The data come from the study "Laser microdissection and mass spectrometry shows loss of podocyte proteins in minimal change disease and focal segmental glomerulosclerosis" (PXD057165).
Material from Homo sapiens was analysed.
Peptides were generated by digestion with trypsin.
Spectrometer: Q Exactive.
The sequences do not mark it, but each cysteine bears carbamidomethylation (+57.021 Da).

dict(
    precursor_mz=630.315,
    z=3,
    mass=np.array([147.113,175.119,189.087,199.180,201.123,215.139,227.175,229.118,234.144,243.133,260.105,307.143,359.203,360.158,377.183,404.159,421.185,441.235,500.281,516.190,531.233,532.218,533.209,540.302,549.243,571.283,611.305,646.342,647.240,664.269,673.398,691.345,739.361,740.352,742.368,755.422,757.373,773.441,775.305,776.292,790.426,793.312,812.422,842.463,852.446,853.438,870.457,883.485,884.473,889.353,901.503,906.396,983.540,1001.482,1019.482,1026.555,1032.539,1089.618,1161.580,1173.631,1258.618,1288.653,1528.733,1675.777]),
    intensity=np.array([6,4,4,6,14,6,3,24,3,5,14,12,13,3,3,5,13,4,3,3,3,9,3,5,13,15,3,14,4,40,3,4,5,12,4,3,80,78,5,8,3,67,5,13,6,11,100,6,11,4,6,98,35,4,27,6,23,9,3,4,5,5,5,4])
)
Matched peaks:
870.457 b7
906.396 y7
757.373 b6
793.312 y6
664.269 y5
983.540 b8
1019.482 y8
842.463 a7
549.243 y4
421.185 y3
307.143 y2
740.352 b6-NH3
853.438 b7-NH3
532.218 y4-NH3
776.292 y6-NH3
199.180 int II-CO
147.113 y1
215.139 int LE-CO
852.446 b7-H2O
540.302 b9-NH3++
243.133 int LE
775.305 y6-H2O
404.159 y3-NH3
739.361 b6-H2O
647.240 y5-NH3
611.305 b5-H2O
227.175 int II
516.190 int EEEQ
531.233 y4-H2O
Interpretation: KLEEEQIILEDQNCK (0.99)
Modified residues: only the fixed ones
Calculated monoisotopic mass: 1887.9248 Da
Share of listed intensity explained: 65%
Backbone bonds with an ion: 9 of 14
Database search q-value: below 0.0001
Organism: Homo sapiens
Precursor neutral mass: 1887.923 Da